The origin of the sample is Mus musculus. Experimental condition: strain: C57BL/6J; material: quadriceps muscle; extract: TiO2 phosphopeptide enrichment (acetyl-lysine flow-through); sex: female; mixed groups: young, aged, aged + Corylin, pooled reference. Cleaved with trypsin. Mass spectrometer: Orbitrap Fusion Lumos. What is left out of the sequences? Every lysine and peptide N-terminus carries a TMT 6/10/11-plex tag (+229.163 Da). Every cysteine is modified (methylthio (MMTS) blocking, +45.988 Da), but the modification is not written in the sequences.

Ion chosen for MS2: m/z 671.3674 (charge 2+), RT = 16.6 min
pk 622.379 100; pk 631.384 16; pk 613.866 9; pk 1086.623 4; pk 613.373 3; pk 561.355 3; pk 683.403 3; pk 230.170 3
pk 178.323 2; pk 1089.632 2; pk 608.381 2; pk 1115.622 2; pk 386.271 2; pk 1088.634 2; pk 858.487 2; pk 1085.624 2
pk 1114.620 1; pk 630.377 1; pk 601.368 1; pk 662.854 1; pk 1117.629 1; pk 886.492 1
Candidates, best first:
- RVES[+79.9663]GGAK (0.90)
Mods: phosphorylation on S4 | Chemical formula: C48[13C]8H99N14[15N]2O19P | Intensity explained: 70% | Cleavages seen: 2 of 7 | From protein: Protein CASC3 (Casc3, Q8K3W3) | Position in protein: 62-69 | Organism: Mus musculus | Observed mass: 1340.720 Da | Stretches of unproven order: V2-S4, G5-K8
Peak labels: 622.379 [p-H3PO4^2] | 561.355 [y4] | 683.403 [b4-H3PO4] | 230.170 [tag ion] | 386.271 [b1] | 858.487 [y7-H3PO4] | 630.377 [y5-H3PO4] | 662.854 [p-NH3^2]